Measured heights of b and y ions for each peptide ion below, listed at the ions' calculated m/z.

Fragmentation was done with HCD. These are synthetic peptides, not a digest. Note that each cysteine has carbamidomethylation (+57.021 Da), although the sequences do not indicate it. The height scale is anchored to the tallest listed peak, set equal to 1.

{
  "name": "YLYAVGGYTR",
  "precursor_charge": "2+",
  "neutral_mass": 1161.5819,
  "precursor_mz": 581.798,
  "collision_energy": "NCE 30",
  "peakList": {"175.119": [0.03, "y1"], "276.167": [0.01, "y2"], "277.155": [0.49, "b2"], "326.674": [0.02, "y6++"], "439.230": [0.01, "y3"], "440.218": [0.17, "b3"], "443.725": [0.02, "y8++"], "496.251": [0.09, "y4"], "511.255": [0.08, "b4"], "553.273": [0.73, "y5"], "652.341": [0.53, "y6"], "723.378": [0.58, "y7"], "724.366": [0.13, "b7"], "886.442": [1.00, "y8"], "887.430": [0.31, "b8"], "999.526": [0.07, "y9"]}
}

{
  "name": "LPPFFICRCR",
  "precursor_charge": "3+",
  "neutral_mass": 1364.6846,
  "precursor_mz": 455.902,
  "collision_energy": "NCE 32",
  "peakList": {"175.119": [0.02, "y1"], "211.144": [0.04, "b2"], "456.221": [0.05, "y6++"], "529.755": [0.10, "y7++"], "578.281": [1.00, "y8++"], "626.808": [0.09, "y9++"]}
}

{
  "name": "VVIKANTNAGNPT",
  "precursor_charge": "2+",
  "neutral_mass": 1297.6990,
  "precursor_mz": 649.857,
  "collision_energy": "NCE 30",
  "peakList": {"120.066": [0.12, "y1"], "199.144": [1.00, "b2"], "217.118": [0.34, "y2"], "312.228": [0.22, "b3"], "511.360": [0.22, "b5"], "550.788": [0.07, "y11++"], "625.403": [0.16, "b6"], "788.353": [0.08, "y8"], "859.390": [0.12, "y9"], "987.485": [0.27, "y10"], "1082.595": [0.08, "b11"], "1100.569": [0.45, "y11"]}
}

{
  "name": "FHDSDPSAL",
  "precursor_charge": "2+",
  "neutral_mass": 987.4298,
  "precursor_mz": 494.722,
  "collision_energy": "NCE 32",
  "peakList": {"132.102": [0.66, "y1"], "203.139": [0.39, "y2"], "285.135": [0.42, "b2"], "301.614": [0.05, "b5++"], "350.140": [0.07, "b6++"], "400.162": [0.20, "b3"], "487.194": [0.11, "b4"], "602.221": [1.00, "b5"], "786.305": [0.29, "b7"], "857.342": [0.33, "b8"]}
}

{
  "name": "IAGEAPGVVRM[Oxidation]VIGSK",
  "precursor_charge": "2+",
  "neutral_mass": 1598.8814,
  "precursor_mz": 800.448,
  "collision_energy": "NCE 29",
  "peakList": {"147.113": [0.40, "y1"], "185.128": [0.20, "b2"], "242.150": [0.20, "b3"], "291.166": [0.60, "y3"], "371.193": [0.20, "b4"], "579.837": [0.80, "y11++"], "615.355": [0.60, "y12++"], "708.387": [0.40, "y14++"], "743.906": [0.20, "y15++"], "1158.666": [1.00, "y11"], "1309.730": [0.20, "b13"], "1453.783": [0.20, "b15"]}
}

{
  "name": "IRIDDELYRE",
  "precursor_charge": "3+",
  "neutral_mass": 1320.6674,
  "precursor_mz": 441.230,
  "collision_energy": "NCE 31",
  "peakList": {"148.060": [0.05, "y1"], "234.116": [0.02, "y3++"], "270.192": [0.07, "b2"], "290.658": [0.03, "y4++"], "304.162": [0.09, "y2"], "307.169": [0.03, "b5++"], "371.690": [0.02, "b6++"], "383.277": [0.02, "b3"], "467.225": [1.00, "y3"], "498.303": [0.09, "b4"], "580.309": [0.48, "y4"], "604.799": [0.03, "y9++"], "613.330": [0.35, "b5"], "709.352": [0.02, "y5"], "742.373": [0.37, "b6"], "855.457": [0.02, "b7"]}
}

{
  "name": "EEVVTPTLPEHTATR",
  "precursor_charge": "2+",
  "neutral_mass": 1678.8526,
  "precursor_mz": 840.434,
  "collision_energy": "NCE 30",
  "peakList": {"175.119": [0.05, "y1"], "259.092": [0.24, "b2"], "358.161": [0.29, "b3"], "406.206": [0.01, "y7++"], "457.229": [0.11, "b4"], "462.749": [0.01, "y8++"], "558.277": [0.07, "b5"], "561.799": [0.20, "y10++"], "585.310": [0.04, "y5"], "612.323": [0.18, "y11++"], "661.857": [0.03, "y12++"], "711.391": [0.04, "y13++"], "714.353": [0.02, "y6"], "811.406": [0.39, "y7"], "924.490": [0.04, "y8"], "1025.537": [0.06, "y9"], "1122.590": [1.00, "y10"], "1223.638": [0.38, "y11"], "1322.706": [0.12, "y12"]}
}

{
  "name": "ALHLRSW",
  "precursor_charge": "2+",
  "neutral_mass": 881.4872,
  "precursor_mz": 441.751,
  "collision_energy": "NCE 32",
  "peakList": {"185.128": [0.04, "b2"], "205.097": [0.03, "y1"], "292.129": [0.03, "y2"], "296.190": [0.02, "b5++"], "322.187": [0.09, "b3"], "349.690": [1.00, "y5++"], "406.232": [0.08, "y6++"], "448.230": [0.15, "y3"], "561.314": [0.60, "y4"], "591.373": [0.01, "b5"], "698.373": [0.52, "y5"], "811.457": [0.03, "y6"]}
}

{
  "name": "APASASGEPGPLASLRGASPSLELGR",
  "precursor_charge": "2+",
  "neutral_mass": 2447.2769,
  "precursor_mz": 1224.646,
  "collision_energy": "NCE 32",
  "peakList": {"169.097": [0.03, "b2"], "175.119": [0.12, "y1"], "232.140": [0.04, "y2"], "240.134": [0.03, "b3"], "327.166": [0.04, "b4"], "345.224": [0.27, "y3"], "398.203": [0.02, "b5"], "474.267": [0.03, "y4"], "485.235": [0.02, "b6"], "542.257": [0.02, "b7"], "587.351": [0.02, "y5"], "671.299": [0.20, "b8"], "771.436": [0.10, "y7"], "812.462": [0.04, "y16++"], "825.374": [0.02, "b10"], "858.468": [0.05, "y8"], "889.500": [1.00, "y18++"], "929.505": [0.02, "y9"], "954.021": [0.03, "y19++"], "982.532": [0.05, "y20++"], "986.527": [0.12, "y10"], "1026.048": [0.04, "y21++"], "1035.510": [0.02, "b12"], "1061.566": [0.03, "y22++"], "1105.082": [0.04, "y23++"], "1106.548": [0.02, "b13"], "1140.601": [0.10, "y24++"], "1189.127": [0.04, "y25++"], "1193.580": [0.01, "b14"], "1255.712": [0.01, "y12"], "1462.765": [0.03, "b16"], "1590.823": [0.01, "b18"], "1623.918": [0.01, "y16"], "1677.855": [0.03, "b19"], "1777.992": [0.02, "y18"]}
}

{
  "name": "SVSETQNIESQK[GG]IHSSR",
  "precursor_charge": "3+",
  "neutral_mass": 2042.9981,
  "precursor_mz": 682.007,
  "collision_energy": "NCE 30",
  "peakList": {"175.119": [0.04, "y1"], "187.108": [0.35, "b2"], "262.151": [0.04, "y2"], "274.140": [0.07, "b3"], "349.183": [0.17, "y3"], "486.242": [0.28, "y4"], "504.230": [0.03, "b5"], "528.781": [0.08, "y8++"], "593.302": [0.16, "y9++"], "599.326": [0.13, "y5"], "649.844": [0.09, "y10++"], "706.866": [0.24, "y11++"], "770.895": [0.10, "y12++"], "821.419": [0.35, "y13++"], "841.464": [0.07, "y6"], "885.940": [0.12, "y14++"], "929.456": [1.00, "y15++"], "969.522": [0.04, "y7"], "1056.554": [0.13, "y8"], "1185.597": [0.19, "y9"], "1298.681": [0.05, "y10"], "1412.724": [0.05, "y11"]}
}

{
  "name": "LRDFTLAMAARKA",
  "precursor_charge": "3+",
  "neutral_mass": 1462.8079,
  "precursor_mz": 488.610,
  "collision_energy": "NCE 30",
  "peakList": {"218.150": [0.02, "y2"], "223.148": [0.02, "y4++"], "258.666": [0.14, "y5++"], "270.192": [0.02, "b2"], "317.171": [0.08, "b5++"], "324.187": [0.30, "y6++"], "359.705": [0.30, "y7++"], "373.713": [0.05, "b6++"], "374.251": [0.03, "y3"], "385.219": [0.03, "b3"], "409.232": [0.05, "b7++"], "416.247": [0.04, "y8++"], "445.288": [0.37, "y4"], "516.325": [1.00, "y5"], "532.288": [0.09, "b4"], "623.840": [0.01, "b11++"], "633.336": [0.66, "b5"], "647.366": [0.87, "y6"], "675.869": [0.01, "y12++"], "687.887": [0.02, "b12++"], "718.403": [0.70, "y7"], "746.420": [0.52, "b6"], "817.457": [0.51, "b7"], "831.487": [0.05, "y8"], "948.497": [0.08, "b8"]}
}